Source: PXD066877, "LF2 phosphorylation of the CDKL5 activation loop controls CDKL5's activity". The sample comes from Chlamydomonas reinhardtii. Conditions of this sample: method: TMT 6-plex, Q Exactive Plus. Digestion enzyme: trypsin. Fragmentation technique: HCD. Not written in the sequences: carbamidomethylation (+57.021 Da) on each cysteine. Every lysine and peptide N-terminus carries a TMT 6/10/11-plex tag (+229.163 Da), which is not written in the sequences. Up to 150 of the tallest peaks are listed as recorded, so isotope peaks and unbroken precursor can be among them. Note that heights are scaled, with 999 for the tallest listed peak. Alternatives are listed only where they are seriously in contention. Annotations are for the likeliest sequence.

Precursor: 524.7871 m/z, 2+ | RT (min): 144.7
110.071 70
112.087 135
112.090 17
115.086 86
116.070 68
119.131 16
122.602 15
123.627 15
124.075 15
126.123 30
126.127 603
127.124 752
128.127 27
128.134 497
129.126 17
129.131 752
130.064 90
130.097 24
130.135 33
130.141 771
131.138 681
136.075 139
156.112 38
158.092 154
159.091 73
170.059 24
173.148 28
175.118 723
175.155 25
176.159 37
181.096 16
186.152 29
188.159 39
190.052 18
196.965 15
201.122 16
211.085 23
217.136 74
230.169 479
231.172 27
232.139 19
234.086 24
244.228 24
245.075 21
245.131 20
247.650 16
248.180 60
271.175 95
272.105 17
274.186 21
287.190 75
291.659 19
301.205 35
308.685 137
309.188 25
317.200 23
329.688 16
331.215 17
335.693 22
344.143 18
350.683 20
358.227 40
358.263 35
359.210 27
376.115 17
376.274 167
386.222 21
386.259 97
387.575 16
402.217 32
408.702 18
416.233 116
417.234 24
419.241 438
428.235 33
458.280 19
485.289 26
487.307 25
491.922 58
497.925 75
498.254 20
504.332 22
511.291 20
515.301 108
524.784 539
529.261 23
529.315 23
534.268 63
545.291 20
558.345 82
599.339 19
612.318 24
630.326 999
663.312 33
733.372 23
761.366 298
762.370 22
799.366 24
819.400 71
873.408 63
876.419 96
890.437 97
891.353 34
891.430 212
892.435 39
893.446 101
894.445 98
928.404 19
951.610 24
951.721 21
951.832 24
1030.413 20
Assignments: 175.12 y1, 419.24 y3, 534.27 y4, 663.31 y5, 287.19 b1, 386.26 b2, 515.30 b3, 630.33 b4, 761.37 b5, 158.09 y1-NH3, 271.18 y2-NH3, 402.22 y3-NH3, 612.32 b4-H2O, 358.26 a2, 487.31 a3, 733.37 a5, 524.78 parent++, 217.14 int ML-CO, 245.08 int ED, 245.13 int ML, 344.14 int VED, 376.12 int EDM, 112.09 imm. R-NH3, 230.17 intact tag, 126.12 reporter, 126.13 reporter, 127.12 reporter, 128.13 reporter, 128.13 reporter, 129.13 reporter, 129.13 reporter, 130.14 reporter, 130.14 reporter, 131.14 reporter, 231.17 intact tag M+1, 762.37 b5 M+1
Putative peptide: GVEDMLR
Estimated confidence: 99%
Formula: C41[13C]4H78N11[15N]O14S
Calculated mass: 1047.5586 Da
Cleavages seen: 6 of 6
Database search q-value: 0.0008
Residues the ladder does not order: none